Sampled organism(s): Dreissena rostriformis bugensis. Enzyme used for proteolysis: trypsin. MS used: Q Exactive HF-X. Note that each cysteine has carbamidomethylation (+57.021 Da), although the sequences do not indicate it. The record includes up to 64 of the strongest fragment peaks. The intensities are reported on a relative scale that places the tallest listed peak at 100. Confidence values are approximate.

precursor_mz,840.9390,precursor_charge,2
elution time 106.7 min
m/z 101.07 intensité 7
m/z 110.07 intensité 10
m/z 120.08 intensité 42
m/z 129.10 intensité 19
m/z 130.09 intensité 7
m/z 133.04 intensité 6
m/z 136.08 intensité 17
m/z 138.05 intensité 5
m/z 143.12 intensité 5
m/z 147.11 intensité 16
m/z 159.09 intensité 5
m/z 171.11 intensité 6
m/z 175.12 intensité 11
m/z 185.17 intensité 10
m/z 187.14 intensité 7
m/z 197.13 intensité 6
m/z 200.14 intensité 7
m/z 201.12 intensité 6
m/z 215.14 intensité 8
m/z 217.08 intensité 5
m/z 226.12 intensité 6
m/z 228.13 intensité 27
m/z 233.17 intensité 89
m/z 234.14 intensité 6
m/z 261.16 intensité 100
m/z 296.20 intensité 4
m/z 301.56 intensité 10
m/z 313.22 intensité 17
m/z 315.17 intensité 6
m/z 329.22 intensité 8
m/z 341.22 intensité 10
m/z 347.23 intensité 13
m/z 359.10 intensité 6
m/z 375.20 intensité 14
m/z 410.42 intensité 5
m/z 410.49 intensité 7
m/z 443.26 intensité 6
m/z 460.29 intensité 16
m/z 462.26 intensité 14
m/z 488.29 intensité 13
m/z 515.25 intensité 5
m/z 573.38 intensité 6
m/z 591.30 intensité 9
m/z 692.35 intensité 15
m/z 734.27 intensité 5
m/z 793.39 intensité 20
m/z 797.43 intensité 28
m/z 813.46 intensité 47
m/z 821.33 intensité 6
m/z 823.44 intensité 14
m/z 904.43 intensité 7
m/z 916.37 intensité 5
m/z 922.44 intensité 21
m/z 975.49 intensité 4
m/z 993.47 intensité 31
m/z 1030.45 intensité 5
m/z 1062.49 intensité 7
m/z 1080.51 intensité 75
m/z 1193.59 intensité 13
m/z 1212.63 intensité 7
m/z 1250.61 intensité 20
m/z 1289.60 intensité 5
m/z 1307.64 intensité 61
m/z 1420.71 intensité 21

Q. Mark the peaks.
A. 147.11 is y1 | 347.23 is y3 | 462.26 is y4 | 591.30 is y5 | 692.35 is y6 | 793.39 is y7 | 922.44 is y8 | 993.47 is y9 | 1080.51 is y10 | 1193.59 is y11 | 1250.61 is y12 | 1307.64 is y13 | 1420.71 is y14 | 261.16 is b2 | 488.29 is b5 | 129.10 is y1-H2O | 130.09 is y1-NH3 | 329.22 is y3-H2O | 904.43 is y8-H2O | 1062.49 is y10-H2O | 233.17 is a2 | 460.29 is a5 | 143.12 is int LG-CO | 171.11 is int LG | 201.12 is int LS | 228.13 is int LGG | 315.17 is int GGLS | 341.22 is int LGGL | 375.20 is int FLGG | 120.08 is immonium F

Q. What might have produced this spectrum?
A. IFLGGLSAETTEDSIK (0.99)

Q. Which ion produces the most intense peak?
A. What appears at m/z 261.16 is b2, namely the first 2 residues (IF), charge 1+.

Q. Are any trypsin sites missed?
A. It has none.